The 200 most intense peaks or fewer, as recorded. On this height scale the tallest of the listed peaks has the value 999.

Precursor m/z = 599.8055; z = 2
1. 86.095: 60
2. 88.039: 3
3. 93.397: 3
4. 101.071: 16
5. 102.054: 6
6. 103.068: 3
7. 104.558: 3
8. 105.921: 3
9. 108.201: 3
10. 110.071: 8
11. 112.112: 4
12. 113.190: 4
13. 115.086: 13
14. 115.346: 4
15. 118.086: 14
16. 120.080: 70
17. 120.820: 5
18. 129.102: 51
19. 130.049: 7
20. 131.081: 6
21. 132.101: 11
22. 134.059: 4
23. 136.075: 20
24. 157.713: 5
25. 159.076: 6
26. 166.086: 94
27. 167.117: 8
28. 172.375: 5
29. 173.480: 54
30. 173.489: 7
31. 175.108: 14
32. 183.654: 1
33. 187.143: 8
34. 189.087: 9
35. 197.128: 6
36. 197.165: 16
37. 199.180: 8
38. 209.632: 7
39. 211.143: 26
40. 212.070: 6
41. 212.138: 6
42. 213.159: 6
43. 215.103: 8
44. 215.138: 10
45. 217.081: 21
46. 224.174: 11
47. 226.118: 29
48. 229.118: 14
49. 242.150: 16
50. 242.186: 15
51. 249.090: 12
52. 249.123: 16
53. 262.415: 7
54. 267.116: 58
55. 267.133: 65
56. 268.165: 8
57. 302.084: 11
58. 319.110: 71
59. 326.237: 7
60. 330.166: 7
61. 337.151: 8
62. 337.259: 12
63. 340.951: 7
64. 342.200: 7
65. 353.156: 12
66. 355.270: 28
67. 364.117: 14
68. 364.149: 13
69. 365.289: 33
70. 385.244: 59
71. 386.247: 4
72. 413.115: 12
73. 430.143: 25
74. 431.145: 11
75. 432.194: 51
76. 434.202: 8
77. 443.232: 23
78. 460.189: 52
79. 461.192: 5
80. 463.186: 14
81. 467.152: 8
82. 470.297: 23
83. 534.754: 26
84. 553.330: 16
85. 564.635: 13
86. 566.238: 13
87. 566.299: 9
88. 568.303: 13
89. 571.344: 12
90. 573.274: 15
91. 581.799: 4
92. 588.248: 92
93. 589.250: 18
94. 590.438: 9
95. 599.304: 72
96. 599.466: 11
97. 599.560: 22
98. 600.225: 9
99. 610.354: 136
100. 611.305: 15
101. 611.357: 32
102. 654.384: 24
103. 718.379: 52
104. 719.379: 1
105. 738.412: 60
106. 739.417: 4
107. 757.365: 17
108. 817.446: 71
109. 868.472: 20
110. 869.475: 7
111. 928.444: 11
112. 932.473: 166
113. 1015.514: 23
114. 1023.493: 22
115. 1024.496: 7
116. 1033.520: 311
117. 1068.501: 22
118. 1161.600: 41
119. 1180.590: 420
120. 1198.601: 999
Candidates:
#1 KLLDTM[+15.9949]VDTF [99%]
Monoisotopic mass: 1197.5951 Da
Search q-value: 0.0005
Source protein: Polyamine-modulated factor 1 (PMF1, Q6P1K2)
Protein positions: 36-45
Observed mass: 1197.596 Da
Order taken from the database: K1-L2
Identified fragments: 86.10 -> imm(L/I) | 88.04 -> imm(D) | 120.08 -> imm(F) | 166.09 -> y1 | 224.17 -> b2-H2O | 242.19 -> b2 | 249.12 -> y2-H2O | 267.13 -> y2 | 330.17 -> internal LDT | 337.26 -> b3-H2O | 342.20 -> internal LLD | 355.27 -> b3 | 364.12 -> internal DTM[+15.9949] | 364.15 -> y3-H2O | 463.19 -> internal DTM[+15.9949]V | 470.30 -> b4 | 553.33 -> b5-H2O | 571.34 -> b5 | 654.38 -> b6-CH4SO | 718.38 -> b6 | 719.38 -> b6 13C | 817.45 -> b7 | 868.47 -> b8-CH4SO | 869.48 -> b8-CH4SO 13C | 932.47 -> b8 | 1015.51 -> b9-H2O | 1033.52 -> b9 | 1198.60 -> prec

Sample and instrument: Species sampled: Homo sapiens. Recorded for this sample: run type: fraction series; strain: SK-N-MC expressing HLA-A*02:01; material: cells; health: Ewing sarcoma; treatment: untreated; extract: HLA class I peptides (bb7.2 immunoprecipitation); fraction: 2. Enzyme: none (no digestion step). The instrument in this experiment was Orbitrap Fusion.